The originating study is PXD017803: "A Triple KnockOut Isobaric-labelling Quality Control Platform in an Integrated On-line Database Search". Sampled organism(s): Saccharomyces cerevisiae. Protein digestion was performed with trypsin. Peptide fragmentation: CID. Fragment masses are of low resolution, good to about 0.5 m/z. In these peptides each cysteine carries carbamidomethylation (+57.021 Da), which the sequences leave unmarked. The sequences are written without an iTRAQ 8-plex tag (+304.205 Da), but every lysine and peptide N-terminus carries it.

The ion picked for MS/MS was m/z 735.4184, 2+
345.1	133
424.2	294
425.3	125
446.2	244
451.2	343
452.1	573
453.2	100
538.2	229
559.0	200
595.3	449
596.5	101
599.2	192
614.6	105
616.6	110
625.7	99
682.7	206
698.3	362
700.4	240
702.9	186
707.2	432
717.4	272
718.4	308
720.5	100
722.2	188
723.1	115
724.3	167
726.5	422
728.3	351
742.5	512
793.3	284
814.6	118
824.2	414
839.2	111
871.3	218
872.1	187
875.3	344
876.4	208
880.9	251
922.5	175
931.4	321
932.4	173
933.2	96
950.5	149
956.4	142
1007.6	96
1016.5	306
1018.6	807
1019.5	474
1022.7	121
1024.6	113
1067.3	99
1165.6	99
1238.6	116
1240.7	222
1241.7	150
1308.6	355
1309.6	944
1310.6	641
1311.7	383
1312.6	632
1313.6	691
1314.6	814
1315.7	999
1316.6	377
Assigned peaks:
y1 +K	451.2
y2 +S	538.2
y3 +G	595.3
y4 +F	742.5
y5 +E	871.3
y6 +F	1018.6
b1 +F	452.1
b2 +F	599.2
b3 +E	728.3
b4 +F	875.3
a1	424.2
a3	700.4
prec-H2O^2	726.5
b1 13C	453.2
y3 13C	596.5
b4 13C	876.4
Candidates, best first:
* FFEFGSK	99%
Mods: only the fixed ones | Elemental formula: C57[13C]14H104N14[15N]2O17 | Calculated mass: 1468.8176 Da | Backbone bonds with an ion: 6 of 6 | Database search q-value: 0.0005 | Measured neutral mass: 1468.822 Da